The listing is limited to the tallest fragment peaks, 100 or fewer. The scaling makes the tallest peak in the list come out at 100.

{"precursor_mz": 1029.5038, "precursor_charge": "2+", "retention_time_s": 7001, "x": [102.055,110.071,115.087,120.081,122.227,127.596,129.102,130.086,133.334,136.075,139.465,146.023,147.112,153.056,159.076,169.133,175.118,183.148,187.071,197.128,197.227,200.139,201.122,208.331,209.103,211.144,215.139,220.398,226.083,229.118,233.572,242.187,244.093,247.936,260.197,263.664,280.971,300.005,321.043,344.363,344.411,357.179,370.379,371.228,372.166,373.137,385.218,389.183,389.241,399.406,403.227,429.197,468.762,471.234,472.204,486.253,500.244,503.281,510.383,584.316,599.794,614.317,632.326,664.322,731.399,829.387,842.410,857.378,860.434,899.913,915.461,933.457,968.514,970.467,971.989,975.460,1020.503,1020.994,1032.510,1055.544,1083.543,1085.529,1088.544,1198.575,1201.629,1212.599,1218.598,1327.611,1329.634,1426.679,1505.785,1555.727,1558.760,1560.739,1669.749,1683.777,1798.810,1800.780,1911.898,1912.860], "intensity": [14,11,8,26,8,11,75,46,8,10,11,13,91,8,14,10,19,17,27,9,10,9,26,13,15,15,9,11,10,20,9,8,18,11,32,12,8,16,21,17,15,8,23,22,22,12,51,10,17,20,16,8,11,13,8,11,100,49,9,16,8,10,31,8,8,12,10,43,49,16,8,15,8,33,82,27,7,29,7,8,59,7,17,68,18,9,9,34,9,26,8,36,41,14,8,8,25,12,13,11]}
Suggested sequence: DIRDPMELLDEVENELK (confident)
Molecular formula: C87H144N22O33S
Calculated monoisotopic mass: 2056.9987 Da
Precursor error: -2.7 ppm
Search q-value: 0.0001
From protein: Peptide chain release factor 3 (prfC, P0A7I6)
Location: 147-163
Precursor neutral mass: 2056.993 Da
Interpreted peaks: y1 (147.11), y2 (260.20), y3 (389.24), y4 (503.28), y5 (632.33), y6 (731.40), y7 (860.43), y8 (975.46), y9 (1088.54), y10 (1201.63), y13 (1558.76), y15²⁺ (915.46), y16²⁺ (971.99), b2 (229.12), b3 (385.22), b4 (500.24), b7 (857.38), b8 (970.47), b9 (1083.54), b10 (1198.58), b10²⁺ (599.79), b11 (1327.61), b11²⁺ (664.32), b12 (1426.68), b13 (1555.73), b14 (1669.75), b15 (1798.81), b15²⁺ (899.91), b16 (1911.90), y1-H2O (129.10), y1-NH3 (130.09), y2-H2O (242.19), y3-H2O (371.23), y4-NH3 (486.25), y5-H2O (614.32), y7-H2O (842.41), a2 (201.12), a7 (829.39), parent-H2O²⁺ (1020.50), parent-NH3²⁺ (1020.99), int EN-H2O (226.08), int EN (244.09), int NEL (357.18), int ENE (373.14), int EVEN (472.20), imm E (102.06)

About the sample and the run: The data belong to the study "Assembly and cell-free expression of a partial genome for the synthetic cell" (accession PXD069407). Sample details: material: cell-free expression reaction (PURE system); time: 16 h at 37 °C; extract: tryptic digest. Digested with trypsin. The instrument used was Q Exactive.